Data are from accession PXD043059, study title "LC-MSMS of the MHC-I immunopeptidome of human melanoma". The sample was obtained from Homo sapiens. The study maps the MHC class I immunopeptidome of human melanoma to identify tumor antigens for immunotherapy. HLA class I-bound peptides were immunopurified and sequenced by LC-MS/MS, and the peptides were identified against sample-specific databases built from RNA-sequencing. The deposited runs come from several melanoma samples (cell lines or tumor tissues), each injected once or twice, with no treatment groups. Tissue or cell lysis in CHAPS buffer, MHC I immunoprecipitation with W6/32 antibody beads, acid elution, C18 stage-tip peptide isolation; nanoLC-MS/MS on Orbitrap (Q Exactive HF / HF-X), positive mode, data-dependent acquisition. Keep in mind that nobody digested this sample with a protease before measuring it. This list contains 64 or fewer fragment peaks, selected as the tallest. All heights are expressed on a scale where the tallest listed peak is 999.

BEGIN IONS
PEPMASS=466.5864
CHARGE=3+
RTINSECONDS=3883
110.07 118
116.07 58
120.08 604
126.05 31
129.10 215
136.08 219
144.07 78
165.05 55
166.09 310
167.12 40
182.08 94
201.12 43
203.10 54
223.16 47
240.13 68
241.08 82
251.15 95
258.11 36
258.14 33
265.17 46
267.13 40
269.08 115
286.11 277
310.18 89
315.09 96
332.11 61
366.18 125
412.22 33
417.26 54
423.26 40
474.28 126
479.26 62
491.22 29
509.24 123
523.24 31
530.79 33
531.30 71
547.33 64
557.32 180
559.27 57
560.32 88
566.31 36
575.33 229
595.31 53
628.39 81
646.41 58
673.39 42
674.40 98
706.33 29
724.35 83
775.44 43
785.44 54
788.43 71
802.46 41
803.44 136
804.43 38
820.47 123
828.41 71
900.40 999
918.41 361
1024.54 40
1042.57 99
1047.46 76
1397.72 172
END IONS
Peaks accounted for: y1 = 166.09; y2 = 267.13; y5 = 595.31; y6 = 724.35; y7^2 = 412.22; b3 = 417.26; b4 = 474.28; b5 = 575.33; b6 = 674.40; b7 = 803.44; b9^2 = 530.79; b10^2 = 566.31; b5-18 = 557.32; b9-18 = 1042.57; a5 = 547.33; a6 = 646.41; a7 = 775.44; int GTV-18 = 240.13; int GTV = 258.14; Imm-F = 120.08
First choice: RFLGTVEKEATF
Reliability: confident
Lower-ranked matches: -
Mods: none
Formula: C64H100N16O19
Precursor error: +1.6 ppm
Bonds covered: 8 of 11
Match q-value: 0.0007
Protein's organism: Homo sapiens
Precursor neutral mass: 1396.737 Da